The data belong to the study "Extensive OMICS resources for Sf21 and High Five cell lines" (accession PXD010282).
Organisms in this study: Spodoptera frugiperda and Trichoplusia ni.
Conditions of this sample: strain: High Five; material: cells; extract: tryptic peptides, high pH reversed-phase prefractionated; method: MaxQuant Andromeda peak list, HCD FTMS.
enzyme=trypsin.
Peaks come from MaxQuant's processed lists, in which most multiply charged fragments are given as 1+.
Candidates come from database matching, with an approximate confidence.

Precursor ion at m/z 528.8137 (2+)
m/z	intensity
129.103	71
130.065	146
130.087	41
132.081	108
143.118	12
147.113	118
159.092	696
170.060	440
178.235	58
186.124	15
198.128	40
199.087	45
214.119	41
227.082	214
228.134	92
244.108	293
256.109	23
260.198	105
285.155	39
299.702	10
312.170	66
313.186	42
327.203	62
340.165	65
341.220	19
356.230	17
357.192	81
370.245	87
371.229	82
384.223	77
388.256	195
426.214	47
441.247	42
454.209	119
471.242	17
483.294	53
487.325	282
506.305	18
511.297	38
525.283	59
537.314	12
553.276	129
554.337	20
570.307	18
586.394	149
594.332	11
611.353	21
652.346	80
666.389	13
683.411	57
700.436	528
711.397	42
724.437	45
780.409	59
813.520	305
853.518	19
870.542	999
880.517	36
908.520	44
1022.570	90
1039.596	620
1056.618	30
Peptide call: WGLNVVQLK
Probability: 0.99
Mods: none | Elemental formula: C50H81N13O12 | Share of listed intensity explained: 67% | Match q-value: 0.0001 | Neutral mass: 1055.613 Da
Assignments:
129.103	71	y_1-H2O
130.065	146	none
130.087	41	y_1-NH3
132.081	108	none
143.118	12	none
147.113	118	y_1
159.092	696	immonium W
170.060	440	none
178.235	58	none
186.124	15	internal-NV-CO
198.128	40	none
199.087	45	none
214.119	41	internal-NV
227.082	214	none
228.134	92	internal-LN
244.108	293	b_2
256.109	23	none
260.198	105	y_2
285.155	39	internal-GLN
299.702	10	none
312.170	66	none
313.186	42	internal-NVV
327.203	62	internal-LNV
340.165	65	none
341.220	19	internal-VQL
356.230	17	none
357.192	81	b_3
370.245	87	y_3-H2O
371.229	82	y_3-NH3
384.223	77	internal-GLNV
388.256	195	y_3
426.214	47	none
441.247	42	internal-NVVQ
454.209	119	b_4-NH3
471.242	17	none
483.294	53	none
487.325	282	y_4
506.305	18	none
511.297	38	none
525.283	59	none
537.314	12	none
553.276	129	b_5-NH3
554.337	20	none
570.307	18	b_5
586.394	149	y_5
594.332	11	none
611.353	21	none
652.346	80	b_6-NH3
666.389	13	none
683.411	57	y_6-NH3
700.436	528	y_6
711.397	42	none
724.437	45	none
780.409	59	b_7-NH3
813.520	305	y_7
853.518	19	y_8-NH3
870.542	999	y_8
880.517	36	none
908.520	44	none
1022.570	90	none
1039.596	620	none
1056.618	30	prec